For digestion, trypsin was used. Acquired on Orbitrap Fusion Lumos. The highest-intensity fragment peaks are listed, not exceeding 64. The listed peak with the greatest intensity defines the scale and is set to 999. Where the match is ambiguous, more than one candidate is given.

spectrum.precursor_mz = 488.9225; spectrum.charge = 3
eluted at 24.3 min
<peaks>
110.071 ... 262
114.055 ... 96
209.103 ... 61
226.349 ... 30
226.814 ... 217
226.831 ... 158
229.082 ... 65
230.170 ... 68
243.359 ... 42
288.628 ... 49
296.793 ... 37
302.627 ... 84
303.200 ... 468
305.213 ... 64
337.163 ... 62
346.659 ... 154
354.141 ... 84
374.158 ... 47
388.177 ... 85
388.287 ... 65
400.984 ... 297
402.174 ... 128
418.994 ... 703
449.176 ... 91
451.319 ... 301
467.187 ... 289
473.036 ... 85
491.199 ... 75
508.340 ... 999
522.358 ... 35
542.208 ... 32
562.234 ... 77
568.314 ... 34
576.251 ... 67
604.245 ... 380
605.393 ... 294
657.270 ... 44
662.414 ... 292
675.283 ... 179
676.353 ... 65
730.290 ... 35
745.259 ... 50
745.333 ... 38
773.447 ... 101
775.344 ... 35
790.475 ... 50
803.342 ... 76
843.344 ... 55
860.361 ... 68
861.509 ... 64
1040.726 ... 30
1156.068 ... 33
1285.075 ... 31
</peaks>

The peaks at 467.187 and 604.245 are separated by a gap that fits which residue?
They sit 137.058 apart, and that matches histidine (H) (residue mass 137.059).

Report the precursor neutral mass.
1463.746 Da, which is the difference m/z − 1.00728 multiplied by 3.

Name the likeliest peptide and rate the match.
  (ac)-ADTHHAQGPGK(tmtpro), 99%

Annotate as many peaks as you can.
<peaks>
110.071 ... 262 imm(H)
114.055 ... 96 b1
209.103 ... 61 int(HA)
226.349 ... 30 unknown
226.814 ... 217 unknown
226.831 ... 158 unknown
229.082 ... 65 b2
230.170 ... 68 unknown
243.359 ... 42 unknown
288.628 ... 49 unknown
296.793 ... 37 unknown
302.627 ... 84 b5²⁺
303.200 ... 468 y3²⁺
305.213 ... 64 cleaved tag
337.163 ... 62 int(HAQ)
346.659 ... 154 unknown
354.141 ... 84 int(DTH)
374.158 ... 47 unknown
388.177 ... 85 unknown
388.287 ... 65 unknown
400.984 ... 297 unknown
402.174 ... 128 b7²⁺
418.994 ... 703 unknown
449.176 ... 91 b4-H2O
451.319 ... 301 y1
467.187 ... 289 b4
473.036 ... 85 unknown
491.199 ... 75 int(DTHH)
508.340 ... 999 y2
522.358 ... 35 unknown
542.208 ... 32 unknown
562.234 ... 77 unknown
568.314 ... 34 y8²⁺
576.251 ... 67 a5
604.245 ... 380 b5
605.393 ... 294 y3
657.270 ... 44 b6-H2O
662.414 ... 292 y4
675.283 ... 179 b6
676.353 ... 65 y10²⁺
730.290 ... 35 unknown
745.259 ... 50 unknown
745.333 ... 38 unknown
773.447 ... 101 y5-NH3
775.344 ... 35 a7
790.475 ... 50 y5
803.342 ... 76 b7
843.344 ... 55 b8-NH3
860.361 ... 68 b8
861.509 ... 64 y6
1040.726 ... 30 unknown
1156.068 ... 33 unknown
1285.075 ... 31 unknown
</peaks>

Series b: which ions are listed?
b1, b2, b4, b5, b6, b7 and b8.

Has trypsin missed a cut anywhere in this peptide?
The peptide contains none.